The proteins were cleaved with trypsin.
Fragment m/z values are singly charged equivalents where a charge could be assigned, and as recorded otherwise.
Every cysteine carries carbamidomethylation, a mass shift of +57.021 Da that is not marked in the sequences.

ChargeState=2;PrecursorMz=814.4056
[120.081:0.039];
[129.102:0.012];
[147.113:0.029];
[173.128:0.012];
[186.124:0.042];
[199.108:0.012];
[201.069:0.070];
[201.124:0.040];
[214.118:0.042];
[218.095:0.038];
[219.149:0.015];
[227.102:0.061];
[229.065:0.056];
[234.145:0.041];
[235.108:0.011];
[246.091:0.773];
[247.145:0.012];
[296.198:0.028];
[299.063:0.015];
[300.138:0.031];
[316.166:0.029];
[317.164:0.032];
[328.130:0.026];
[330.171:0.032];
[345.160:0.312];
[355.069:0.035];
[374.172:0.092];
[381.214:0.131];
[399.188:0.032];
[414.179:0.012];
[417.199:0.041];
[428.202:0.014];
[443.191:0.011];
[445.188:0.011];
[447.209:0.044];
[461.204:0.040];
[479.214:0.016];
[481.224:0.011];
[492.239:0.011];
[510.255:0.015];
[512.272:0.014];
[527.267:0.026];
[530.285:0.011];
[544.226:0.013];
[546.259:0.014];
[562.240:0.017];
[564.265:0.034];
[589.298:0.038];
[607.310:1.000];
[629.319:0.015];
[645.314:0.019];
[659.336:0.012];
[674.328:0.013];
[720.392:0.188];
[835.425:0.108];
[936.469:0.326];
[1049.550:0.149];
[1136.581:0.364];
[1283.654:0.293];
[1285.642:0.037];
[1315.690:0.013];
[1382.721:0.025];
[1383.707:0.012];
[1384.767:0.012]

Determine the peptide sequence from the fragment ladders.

Precursor record: m/z 814.4056 | charge 2+ | neutral mass 1626.797 Da.

Stepping through the y ions from the C-terminus, beginning from water plus a proton (19.018):
y1 147.113: +128.095 = K
y2 234.145: +87.032 = S
y3 381.214: +147.069 = F
y4 510.255: +129.041 = E
y5 607.310: +97.055 = P
y6 720.392: +113.082 = L/I
y7 835.425: +115.033 = D
y8 936.469: +101.044 = T
y9 1049.550: +113.081 = L/I
y10 1136.581: +87.031 = S
y11 1283.654: +147.073 = F
y12 1382.721: +99.067 = V
MH+ minus the last y ion: 245.08 = a mass that would fit M + N

b ladder, starting at 1.007 for a proton, read from the N-terminus:
b2 246.091: +245.084 = a mass that would fit M + N
b3 345.160: +99.069 = V

These steps get as far as {245.084}VFSLTDLPEFSK, leaving the gaps open. L stands for leucine or isoleucine, which have the same mass.

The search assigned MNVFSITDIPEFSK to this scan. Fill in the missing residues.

MN weighs 245.083, for the gap of 245.084.
The whole peptide comes to 1626.796 Da, against 1626.797 measured.

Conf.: 0.99
Fragment ions: [(147.113, "y1"), (234.145, "y2"), (381.214, "y3"), (510.255, "y4"), (607.310, "y5"), (720.392, "y6"), (835.425, "y7"), (936.469, "y8"), (1049.550, "y9"), (1136.581, "y10"), (1283.654, "y11"), (1382.721, "y12"), (246.091, "b2"), (345.160, "b3"), (129.102, "y1-H2O"), (589.298, "y5-H2O"), (229.065, "b2-NH3"), (328.130, "b3-NH3"), (674.328, "b6-H2O"), (218.095, "a2"), (317.164, "a3"), (173.128, "SI-CO internal"), (186.124, "NV-CO internal"), (199.108, "PE-CO internal"), (201.124, "SI internal"), (214.118, "NV internal"), (219.149, "VF-CO internal"), (227.102, "PE internal"), (235.108, "FS internal"), (247.145, "VF internal"), (374.172, "PEF internal"), (417.199, "SITD internal"), (461.204, "PEFS internal"), (120.081, "immonium F")]